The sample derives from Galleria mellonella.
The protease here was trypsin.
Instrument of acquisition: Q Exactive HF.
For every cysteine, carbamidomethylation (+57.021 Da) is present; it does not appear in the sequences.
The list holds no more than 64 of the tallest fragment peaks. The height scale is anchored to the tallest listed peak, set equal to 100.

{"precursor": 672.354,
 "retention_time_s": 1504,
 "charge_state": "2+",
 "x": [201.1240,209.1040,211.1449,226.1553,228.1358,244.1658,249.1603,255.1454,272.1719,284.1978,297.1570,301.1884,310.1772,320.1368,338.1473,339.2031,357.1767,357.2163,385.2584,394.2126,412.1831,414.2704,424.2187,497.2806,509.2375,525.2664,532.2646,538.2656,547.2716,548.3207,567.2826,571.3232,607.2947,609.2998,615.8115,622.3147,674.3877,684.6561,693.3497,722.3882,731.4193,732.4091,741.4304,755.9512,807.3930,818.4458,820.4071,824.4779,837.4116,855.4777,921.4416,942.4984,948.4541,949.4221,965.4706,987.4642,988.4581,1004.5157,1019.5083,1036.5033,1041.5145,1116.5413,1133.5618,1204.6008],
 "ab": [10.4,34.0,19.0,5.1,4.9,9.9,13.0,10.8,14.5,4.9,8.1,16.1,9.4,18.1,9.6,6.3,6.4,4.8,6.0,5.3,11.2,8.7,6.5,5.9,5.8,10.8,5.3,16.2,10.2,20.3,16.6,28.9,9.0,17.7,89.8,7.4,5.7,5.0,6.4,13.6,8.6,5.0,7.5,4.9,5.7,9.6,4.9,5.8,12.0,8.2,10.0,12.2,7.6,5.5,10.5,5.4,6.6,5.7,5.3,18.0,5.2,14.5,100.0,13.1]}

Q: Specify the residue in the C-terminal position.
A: Lysine [K].

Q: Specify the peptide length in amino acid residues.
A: Residues: 12.

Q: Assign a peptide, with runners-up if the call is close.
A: LPPAQDLANNYK - very strong

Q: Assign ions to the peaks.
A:
| m/z | ion |
|---|---|
| 310.18 | y2+ |
| 424.22 | y3+ |
| 538.27 | y4+ |
| 609.30 | y5+ |
| 722.39 | y6+ |
| 837.41 | y7+ |
| 965.47 | y8+ |
| 1036.50 | y9+ |
| 1133.56 | y10+ |
| 567.28 | y10++ |
| 615.81 | y11++ |
| 211.14 | b2+ |
| 622.31 | b6+ |
| 948.45 | y8-NH3+ |
| 1116.54 | y10-NH3+ |
| 607.29 | y11-NH3++ |
| 297.16 | internal-PAQ |
| 357.18 | internal-QDL |
| 394.21 | internal-PPAQ |
| 412.18 | internal-PAQD |
| 509.24 | internal-PPAQD |
| 525.27 | internal-PAQDL |

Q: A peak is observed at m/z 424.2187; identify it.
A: Assignment for m/z 424.2187: y3+, i.e. the last 3 residues (NYK), charge 1+.

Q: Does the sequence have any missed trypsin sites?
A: It has none.

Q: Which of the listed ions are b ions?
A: b2 and b6.

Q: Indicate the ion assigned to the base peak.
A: Peak m/z 1133.5618 -> y10+: the last 10 residues (PAQDLANNYK), charge 1+.